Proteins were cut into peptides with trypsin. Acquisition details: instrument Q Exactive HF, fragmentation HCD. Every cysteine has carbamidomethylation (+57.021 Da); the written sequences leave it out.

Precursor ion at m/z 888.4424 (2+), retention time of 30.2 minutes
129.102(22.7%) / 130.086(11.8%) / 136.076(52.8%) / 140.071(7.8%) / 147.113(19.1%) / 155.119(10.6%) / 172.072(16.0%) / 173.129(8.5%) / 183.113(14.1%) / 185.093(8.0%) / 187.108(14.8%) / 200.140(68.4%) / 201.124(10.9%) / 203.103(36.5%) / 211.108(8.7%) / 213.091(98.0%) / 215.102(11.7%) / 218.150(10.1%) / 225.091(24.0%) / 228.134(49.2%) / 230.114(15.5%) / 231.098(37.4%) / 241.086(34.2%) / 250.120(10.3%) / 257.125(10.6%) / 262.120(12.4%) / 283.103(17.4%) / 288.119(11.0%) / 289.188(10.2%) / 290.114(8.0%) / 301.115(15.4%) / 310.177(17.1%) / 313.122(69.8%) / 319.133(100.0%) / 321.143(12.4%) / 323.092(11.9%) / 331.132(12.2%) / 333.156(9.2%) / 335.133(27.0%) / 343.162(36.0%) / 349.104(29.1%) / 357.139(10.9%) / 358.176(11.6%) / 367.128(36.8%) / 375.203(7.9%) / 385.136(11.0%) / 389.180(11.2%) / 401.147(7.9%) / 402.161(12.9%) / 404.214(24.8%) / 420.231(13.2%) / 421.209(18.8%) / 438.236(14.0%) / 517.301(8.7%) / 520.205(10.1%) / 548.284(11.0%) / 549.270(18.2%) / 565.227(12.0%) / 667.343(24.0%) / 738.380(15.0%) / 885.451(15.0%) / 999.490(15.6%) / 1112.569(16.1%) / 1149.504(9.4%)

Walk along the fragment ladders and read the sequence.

Given a precursor m/z of 888.4424 and a charge of 2+, the neutral mass equals 1774.870 Da.

y ladder, read from the C-terminal end, beginning with water plus a proton (19.018):
y1 147.113: +128.095 = K
y2 310.177: +163.064 = Y
y3 438.236: +128.059 = Q
y5 667.343: +229.107 = tentatively Q + T, order unknown
y6 738.380: +71.037 = A
y7 885.451: +147.071 = F
y8 999.490: +114.039 = N
y9 1112.569: +113.079 = L/I
Remaining mass between the last y ion and MH+: 663.31 = a gap of unknown composition

The b series is read from the N-terminus and starts from a proton (1.007):
b2 231.098: +230.091 = tentatively E + T, or M + V, order unknown
b3 288.119: +57.021 = G
b4 402.161: +114.042 = N
b5 565.227: +163.066 = Y

From b 565.227, y 1112.569 and the neutral mass: 99.09 = V

Reading, N- to C-terminus: [230.091]GNYVLNFA[229.107]QYK (unresolved stretches are given as masses). Each L may be isoleucine.

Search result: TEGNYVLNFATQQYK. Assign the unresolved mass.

TE weighs 230.090, for the gap of 230.091.
TQ weighs 229.106, for the gap of 229.107.
Total: 1774.853 Da calculated, 1774.870 Da from the precursor.

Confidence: high
Ion assignments: y1-18 at 129.102, y1-17 at 130.086, imm(Y) at 136.076, y1 at 147.113, a2 at 203.103, b2 at 231.098, internal EGN-18 at 283.103, b3 at 288.119, internal EGN at 301.115, y2 at 310.177, internal NFA at 333.156, internal GNY at 335.133, internal LNF at 375.203, b4-17 at 385.136, b4 at 402.161, y3-17 at 421.209, y3 at 438.236, y9-17^2 at 548.284, y4-17 at 549.270, b5 at 565.227, y5 at 667.343, y6 at 738.380, y7 at 885.451, y8 at 999.490, y9 at 1112.569